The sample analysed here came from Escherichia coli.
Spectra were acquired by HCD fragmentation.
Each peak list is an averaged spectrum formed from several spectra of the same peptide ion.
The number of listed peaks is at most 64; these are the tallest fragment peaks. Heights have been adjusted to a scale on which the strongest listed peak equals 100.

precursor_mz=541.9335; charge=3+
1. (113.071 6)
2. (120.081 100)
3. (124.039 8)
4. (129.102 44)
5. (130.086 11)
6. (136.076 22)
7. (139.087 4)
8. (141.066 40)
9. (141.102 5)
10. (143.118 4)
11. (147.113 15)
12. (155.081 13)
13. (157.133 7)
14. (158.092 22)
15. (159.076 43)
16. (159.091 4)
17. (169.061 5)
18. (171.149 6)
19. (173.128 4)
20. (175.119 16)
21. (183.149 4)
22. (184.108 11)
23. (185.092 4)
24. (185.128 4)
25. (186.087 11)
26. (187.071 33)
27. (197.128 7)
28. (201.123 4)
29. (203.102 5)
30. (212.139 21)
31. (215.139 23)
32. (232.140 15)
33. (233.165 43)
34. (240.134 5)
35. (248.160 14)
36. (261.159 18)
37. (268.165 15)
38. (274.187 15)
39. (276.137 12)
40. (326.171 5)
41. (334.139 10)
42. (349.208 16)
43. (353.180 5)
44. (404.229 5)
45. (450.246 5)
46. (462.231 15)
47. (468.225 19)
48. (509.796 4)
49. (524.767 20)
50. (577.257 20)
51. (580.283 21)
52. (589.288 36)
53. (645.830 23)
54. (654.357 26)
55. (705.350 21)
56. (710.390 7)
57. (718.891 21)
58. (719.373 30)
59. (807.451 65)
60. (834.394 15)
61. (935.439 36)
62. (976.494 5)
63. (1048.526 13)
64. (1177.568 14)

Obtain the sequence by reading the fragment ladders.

From precursor m/z 541.9335 and charge 3+, the neutral mass comes to 1622.779 Da.

y series, C-terminal residue first, counted from water plus a proton (19.018):
y1 175.119: +156.101 = R
y2 232.140: +57.021 = G
y4 462.231: +230.091 = possibly E + T, or M + V
y5 577.257: +115.026 = D
y6 705.350: +128.093 = K
y7 834.394: +129.044 = E
y8 935.439: +101.045 = T
y9 1048.526: +113.087 = L/I
y10 1177.568: +129.042 = E
From: last y ion; to: whole peptide (MH+); difference: 446.22 = residues left unassigned

Beginning at a proton (1.007), read the b ions from the N-terminus:
b? 187.071: +186.064 = possibly W, or A + D, or E + G
b? 334.139: +147.068 = F

b 334.139 plus y 1177.568 differs from the neutral mass plus two protons by 113.09 = L/I

These steps get as far as <186.064>FLELTEKD<230.091>GR, leaving the gaps open. L is written for L/I.

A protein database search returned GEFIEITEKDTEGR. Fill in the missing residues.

Gap 186.064 -> GE (186.064)
Gap 230.091 -> TE (230.090)
Total: 1622.779 Da calculated, 1622.779 Da from the precursor.

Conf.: 0.99
Explained peaks:
120.08: immonium F
158.09: y1-NH3
159.08: a2
169.06: b2-H2O
175.12: y1
187.07: b2
197.13: int(IT-H2O)
215.14: int(IT)
232.14: y2
233.17: int(FI-CO)
261.16: int(FI)
334.14: b3
353.18: y6++
462.23: y4
468.23: y8++
524.77: y9++
577.26: y5
580.28: y10-H2O++
589.29: y10++
645.83: y11++
705.35: y6
834.39: y7
935.44: y8
1048.53: y9
1177.57: y10